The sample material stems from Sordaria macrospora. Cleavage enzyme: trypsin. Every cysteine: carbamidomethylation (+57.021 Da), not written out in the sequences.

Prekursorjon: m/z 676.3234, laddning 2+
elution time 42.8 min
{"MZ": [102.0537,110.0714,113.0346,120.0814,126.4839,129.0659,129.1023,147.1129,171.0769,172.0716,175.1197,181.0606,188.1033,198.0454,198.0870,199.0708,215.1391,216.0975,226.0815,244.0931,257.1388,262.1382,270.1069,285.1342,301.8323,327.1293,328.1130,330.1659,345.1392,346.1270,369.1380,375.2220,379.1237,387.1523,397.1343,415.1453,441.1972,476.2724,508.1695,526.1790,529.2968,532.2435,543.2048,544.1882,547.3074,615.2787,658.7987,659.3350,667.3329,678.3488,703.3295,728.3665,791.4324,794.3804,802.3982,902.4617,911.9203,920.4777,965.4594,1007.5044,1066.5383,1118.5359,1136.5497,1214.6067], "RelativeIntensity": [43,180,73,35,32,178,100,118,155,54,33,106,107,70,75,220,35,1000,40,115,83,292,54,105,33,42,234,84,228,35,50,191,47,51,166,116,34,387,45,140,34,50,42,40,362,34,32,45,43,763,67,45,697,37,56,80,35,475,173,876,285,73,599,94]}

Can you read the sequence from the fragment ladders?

The precursor is at m/z 676.3234, its charge is 2+, and its neutral mass is 1350.632 Da.

Reading from the C-terminal end, the y series starts at water plus a proton (19.018):
y1 147.1129: +128.0951 = K
y2 262.1382: +115.0253 = D
y3 375.2220: +113.0838 = L/I
y4 476.2724: +101.0504 = T
y5 547.3074: +71.0350 = A
y6 678.3488: +131.0414 = M
y7 791.4324: +113.0836 = L/I
y8 920.4777: +129.0453 = E
y9 1007.5044: +87.0267 = S
y10 1136.5497: +129.0453 = E
Between the last y ion and the whole peptide (MH+): 215.09 = a gap (could be N + T, or Q + S, in either order)

Starting from a proton (1.007), the b series reads from the N-terminus:
b2 216.0975: +215.0902 = a gap (could be N + T, or Q + S, in either order)
b3 345.1392: +129.0417 = E

Reading, N- to C-terminus: (215.0902 Da)ESELMATLDK (unresolved stretches are given as masses). L is written for L/I.

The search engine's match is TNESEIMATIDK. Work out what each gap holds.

Gap 215.0902 -> TN (215.091)
Its calculated mass is 1350.634 Da, and the precursor gives 1350.632.

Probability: 99%
Peaks accounted for: 216.10: b2, 1007.50: y9, 678.35: y6, 791.43: y7, 1136.55: y10, 920.48: y8, 476.27: y4, 547.31: y5, 262.14: y2, 328.11: b3-NH3, 345.14: b3, 199.07: b2-NH3, 375.22: y3, 147.11: y1, 415.15: b4-NH3, 244.09: int(NE), 188.10: a2, 129.10: y1-H2O, 330.17: int(SEI), 902.46: y8-H2O, 198.09: b2-H2O, 1118.54: y10-H2O, 102.05: imm(E), 543.20: b5-H2O, 327.13: b3-H2O, 226.08: int(NE-H2O), 544.19: b5-NH3, 346.13: int(ESE), 215.14: int(TI), 529.30: y5-H2O